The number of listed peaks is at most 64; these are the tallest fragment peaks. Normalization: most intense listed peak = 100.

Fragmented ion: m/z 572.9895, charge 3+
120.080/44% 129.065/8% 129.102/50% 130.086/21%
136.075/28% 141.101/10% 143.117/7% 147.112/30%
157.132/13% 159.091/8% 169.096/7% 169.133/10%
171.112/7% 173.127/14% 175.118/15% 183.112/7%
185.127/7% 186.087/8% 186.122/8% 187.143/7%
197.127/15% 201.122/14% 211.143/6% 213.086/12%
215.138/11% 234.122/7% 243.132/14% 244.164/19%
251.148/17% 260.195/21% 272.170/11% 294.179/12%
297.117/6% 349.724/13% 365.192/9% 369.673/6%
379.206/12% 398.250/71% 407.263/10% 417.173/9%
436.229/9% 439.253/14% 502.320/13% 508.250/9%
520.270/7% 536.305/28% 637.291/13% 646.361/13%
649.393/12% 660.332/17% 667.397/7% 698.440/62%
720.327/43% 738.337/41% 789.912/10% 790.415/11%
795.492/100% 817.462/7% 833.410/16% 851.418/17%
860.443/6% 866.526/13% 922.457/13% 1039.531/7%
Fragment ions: 147.112 -> y1 +K, 260.195 -> y2 +L, 502.320 -> y4 +LE, 698.440 -> y6 +PV, 349.724 -> y6²⁺, 795.492 -> y7 +P, 398.250 -> y7²⁺, 866.526 -> y8 +A, 251.148 -> b2 +LH, 379.206 -> b3 +Q, 508.250 -> b4 +E, 637.291 -> b5 +E, 738.337 -> b6 +T, 369.673 -> b6²⁺, 851.418 -> b7 +L, 922.457 -> b8 +A, 129.102 -> y1-H2O, 130.086 -> y1-NH3, 720.327 -> b6-H2O, 833.410 -> b7-H2O, 141.101 -> int AP-CO, 157.132 -> int LA-CO, 169.096 -> int AP, 169.133 -> int PV-CO, 185.127 -> int LA, 187.143 -> int TL-CO, 197.127 -> int PV, 215.138 -> int TL, 243.132 -> int LE, 294.179 -> int PPV, 407.263 -> int PPVL, 439.253 -> int PVLE, 536.305 -> int PPVLE
Candidates, best first: {"LHQEETLAPPVLELK": "99%"}
Modifications: none
Elemental formula: C78H129N19O24
Cleavages seen: 11 of 14
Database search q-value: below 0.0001
Protein: Engulfment and cell motility 3 (ELMO3, A0A671UVL0)
Neutral mass: 1715.947 Da

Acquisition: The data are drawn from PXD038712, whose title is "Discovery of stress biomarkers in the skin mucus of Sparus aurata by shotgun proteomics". This sample is of Sparus aurata origin. Sample details: material: skin mucus; treatment: repeated net-handling. Digested with trypsin. Source instrument: Q Exactive.